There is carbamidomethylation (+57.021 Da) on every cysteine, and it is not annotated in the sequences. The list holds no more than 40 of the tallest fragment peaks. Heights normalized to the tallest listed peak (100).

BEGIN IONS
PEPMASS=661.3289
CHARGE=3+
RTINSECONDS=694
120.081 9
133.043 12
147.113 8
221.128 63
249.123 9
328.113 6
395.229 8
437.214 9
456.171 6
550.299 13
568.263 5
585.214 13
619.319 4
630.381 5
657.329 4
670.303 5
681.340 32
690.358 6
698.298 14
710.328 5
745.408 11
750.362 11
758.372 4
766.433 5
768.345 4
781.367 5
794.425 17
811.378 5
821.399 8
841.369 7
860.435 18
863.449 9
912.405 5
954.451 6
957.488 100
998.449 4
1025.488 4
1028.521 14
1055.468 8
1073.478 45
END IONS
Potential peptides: {"LGHELMLCAPDDQELLK": 0.99}
Modifications: only the fixed ones | Elemental formula: C85H140N22O28S2 | Calculated monoisotopic mass: 1980.9649 Da | Matched intensity: 55% | Precursor neutral mass: 1980.965 Da | Order taken from the database: L1-E4, Q13-L16
What each peak is:
mz,ion
147.113,y(1)
630.381,y(5)
745.408,y(6)
860.435,y(7)
957.488,y(8)
1028.521,y(9)
437.214,b(4)
550.299,b(5)
681.340,b(6)
794.425,b(7)
954.451,b(8)
1025.488,b(9)
328.113,int(PDD)
456.171,int(PDDQ)
585.214,int(PDDQE)
698.298,int(PDDQEL)
133.043,C(cam) immonium

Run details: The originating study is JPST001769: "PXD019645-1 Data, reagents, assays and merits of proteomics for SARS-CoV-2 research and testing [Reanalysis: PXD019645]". Peptides were produced with trypsin as the protease. Recorded on Orbitrap Fusion Lumos.